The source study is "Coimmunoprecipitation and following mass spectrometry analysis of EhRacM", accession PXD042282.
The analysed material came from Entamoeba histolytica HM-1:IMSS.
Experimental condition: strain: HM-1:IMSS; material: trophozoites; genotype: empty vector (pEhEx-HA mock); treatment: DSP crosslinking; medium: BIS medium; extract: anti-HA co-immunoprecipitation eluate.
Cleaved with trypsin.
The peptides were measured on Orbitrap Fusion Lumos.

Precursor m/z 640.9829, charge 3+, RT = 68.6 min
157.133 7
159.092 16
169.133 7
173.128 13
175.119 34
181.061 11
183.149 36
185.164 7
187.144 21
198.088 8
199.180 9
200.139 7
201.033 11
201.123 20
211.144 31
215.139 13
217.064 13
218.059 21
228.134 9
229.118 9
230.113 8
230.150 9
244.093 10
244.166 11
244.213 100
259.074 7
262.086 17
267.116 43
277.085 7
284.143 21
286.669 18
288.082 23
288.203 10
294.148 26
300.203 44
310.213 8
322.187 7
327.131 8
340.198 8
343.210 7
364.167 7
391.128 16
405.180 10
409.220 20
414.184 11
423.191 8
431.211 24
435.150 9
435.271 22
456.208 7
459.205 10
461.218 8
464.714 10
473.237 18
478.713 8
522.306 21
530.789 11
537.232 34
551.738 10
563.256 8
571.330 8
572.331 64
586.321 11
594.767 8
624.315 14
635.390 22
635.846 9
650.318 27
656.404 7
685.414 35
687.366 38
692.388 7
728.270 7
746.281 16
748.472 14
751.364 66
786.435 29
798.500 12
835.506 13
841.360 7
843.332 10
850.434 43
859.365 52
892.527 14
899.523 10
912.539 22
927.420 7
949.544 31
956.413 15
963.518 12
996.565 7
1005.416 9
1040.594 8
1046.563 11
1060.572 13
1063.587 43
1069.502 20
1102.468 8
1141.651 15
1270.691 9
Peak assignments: 175.12 = y1 +R | 288.20 = y2 +I | 435.27 = y3 +F | 572.33 = y4 +H | 286.67 = y4²⁺ | 685.41 = y5 +I | 343.21 = y5²⁺ | 798.50 = y6 +L | 912.54 = y7 +N | 1040.59 = y8 +Q | 1141.65 = y9 +T | 571.33 = y9²⁺ | 1270.69 = y10 +E | 635.85 = y10²⁺ | 692.39 = y11²⁺ +L | 262.09 = b2 +M[Oxidation]N | 391.13 = b3 +E | 198.09 = b2-CH4SO | 327.13 = b3-CH4SO
Top candidate: M[Oxidation]NEM[Oxidation]LETQNLIHFIR
Match confidence: 0.99
Modifications: oxidation on M1 and oxidation on M4; Molecular formula: C82H133N23O26S2; Calculated mass: 1919.9234 Da; Precursor error: +1.8 ppm; Explained intensity: 19%; Source protein: Spatacsin C-terminal domain-containing protein (EHI_074150, C4M304); Organism: Entamoeba histolytica; Measured neutral mass: 1919.927 Da